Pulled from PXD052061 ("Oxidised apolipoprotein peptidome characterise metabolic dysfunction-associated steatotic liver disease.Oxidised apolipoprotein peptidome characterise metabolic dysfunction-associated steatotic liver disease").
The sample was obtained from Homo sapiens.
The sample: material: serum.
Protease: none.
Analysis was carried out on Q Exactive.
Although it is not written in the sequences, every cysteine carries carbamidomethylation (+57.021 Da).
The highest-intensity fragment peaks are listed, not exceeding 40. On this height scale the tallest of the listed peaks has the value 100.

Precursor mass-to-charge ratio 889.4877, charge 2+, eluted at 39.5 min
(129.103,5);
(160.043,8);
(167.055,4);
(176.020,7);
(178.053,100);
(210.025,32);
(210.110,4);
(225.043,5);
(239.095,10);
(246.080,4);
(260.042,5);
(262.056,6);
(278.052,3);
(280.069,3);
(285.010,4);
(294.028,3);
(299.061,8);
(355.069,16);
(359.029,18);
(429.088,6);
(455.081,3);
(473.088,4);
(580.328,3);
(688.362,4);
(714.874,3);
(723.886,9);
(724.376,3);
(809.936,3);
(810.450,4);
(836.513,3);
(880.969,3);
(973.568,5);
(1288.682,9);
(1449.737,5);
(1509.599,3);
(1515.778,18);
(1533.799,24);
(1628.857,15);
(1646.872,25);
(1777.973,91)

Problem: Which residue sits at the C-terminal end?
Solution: Leucine or isoleucine, i.e. L/I.

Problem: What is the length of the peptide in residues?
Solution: Number of residues: 15.

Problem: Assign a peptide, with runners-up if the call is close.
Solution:
1) SKITHRIHWESASLL | 99%

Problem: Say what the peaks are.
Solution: 1449.74 [y12], 836.51 [b7], 973.57 [b8], 580.33 [b9²⁺], 1288.68 [b10], 688.36 [b11²⁺], 723.89 [b12²⁺], 1533.80 [b13], 1646.87 [b14], 714.87 [b12-H2O²⁺], 1515.78 [b13-H2O], 1628.86 [b14-H2O], 880.97 [precursor-NH3²⁺], 1777.97 [precursor]

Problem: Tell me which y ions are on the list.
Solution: y12.